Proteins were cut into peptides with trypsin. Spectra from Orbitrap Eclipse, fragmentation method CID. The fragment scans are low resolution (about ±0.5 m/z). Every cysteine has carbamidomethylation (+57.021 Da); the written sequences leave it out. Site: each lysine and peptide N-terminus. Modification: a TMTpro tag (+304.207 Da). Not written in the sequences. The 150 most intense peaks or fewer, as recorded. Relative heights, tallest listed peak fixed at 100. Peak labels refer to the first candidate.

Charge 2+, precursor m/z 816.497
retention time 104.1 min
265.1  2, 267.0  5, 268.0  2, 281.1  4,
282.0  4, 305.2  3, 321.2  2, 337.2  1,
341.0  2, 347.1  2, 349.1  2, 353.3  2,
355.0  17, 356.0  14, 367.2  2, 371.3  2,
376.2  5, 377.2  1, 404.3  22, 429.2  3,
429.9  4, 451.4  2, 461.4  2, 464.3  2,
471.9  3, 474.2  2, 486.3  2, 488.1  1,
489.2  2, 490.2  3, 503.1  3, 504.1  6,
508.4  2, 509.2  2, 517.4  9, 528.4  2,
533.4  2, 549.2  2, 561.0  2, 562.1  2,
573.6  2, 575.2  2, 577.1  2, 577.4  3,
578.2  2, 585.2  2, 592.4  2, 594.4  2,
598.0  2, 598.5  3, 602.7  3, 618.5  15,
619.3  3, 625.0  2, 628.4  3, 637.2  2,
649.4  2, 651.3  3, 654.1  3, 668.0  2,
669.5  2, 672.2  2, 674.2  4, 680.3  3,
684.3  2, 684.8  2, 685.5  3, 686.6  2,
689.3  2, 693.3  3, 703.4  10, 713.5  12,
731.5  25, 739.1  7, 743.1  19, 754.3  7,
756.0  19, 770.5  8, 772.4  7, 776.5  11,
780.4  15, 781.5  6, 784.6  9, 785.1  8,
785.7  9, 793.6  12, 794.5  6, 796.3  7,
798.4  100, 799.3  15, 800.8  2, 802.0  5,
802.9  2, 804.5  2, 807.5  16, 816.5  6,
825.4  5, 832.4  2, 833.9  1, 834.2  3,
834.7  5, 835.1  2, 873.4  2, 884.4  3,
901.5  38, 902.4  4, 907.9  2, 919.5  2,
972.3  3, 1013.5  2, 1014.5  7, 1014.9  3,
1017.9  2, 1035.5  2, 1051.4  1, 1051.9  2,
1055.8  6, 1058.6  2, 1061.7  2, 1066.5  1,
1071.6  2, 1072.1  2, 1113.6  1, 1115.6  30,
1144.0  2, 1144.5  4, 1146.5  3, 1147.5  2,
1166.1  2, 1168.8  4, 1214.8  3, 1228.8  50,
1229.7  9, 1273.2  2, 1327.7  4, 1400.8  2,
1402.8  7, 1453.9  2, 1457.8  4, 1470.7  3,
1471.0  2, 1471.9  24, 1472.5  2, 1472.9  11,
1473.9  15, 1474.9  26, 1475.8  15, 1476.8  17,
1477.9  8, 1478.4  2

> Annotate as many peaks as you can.
- 577.4: y5
- 901.5: y8
- 1014.5: y9
- 1115.6: y10
- 1228.8: y11
- 404.3: b1
- 517.4: b2
- 618.5: b3
- 731.5: b4
- 1055.8: b7
- 1168.8: b8
- 1457.8: b11
- 713.5: b4-H2O
- 807.5: parent-H2O++
- 619.3: b3 iso1
- 902.4: y8 iso1
- 1229.7: y11 iso1

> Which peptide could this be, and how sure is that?
VLTIPNILSMAR
Match probability: 0.99

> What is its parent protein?
CDP-diacylglycerol--glycerol-3-phosphate 3-phosphatidyltransferase (KY5_1118c, A0A291Q3R5), residues 13 to 24 (other genes whose proteins hold it: 1).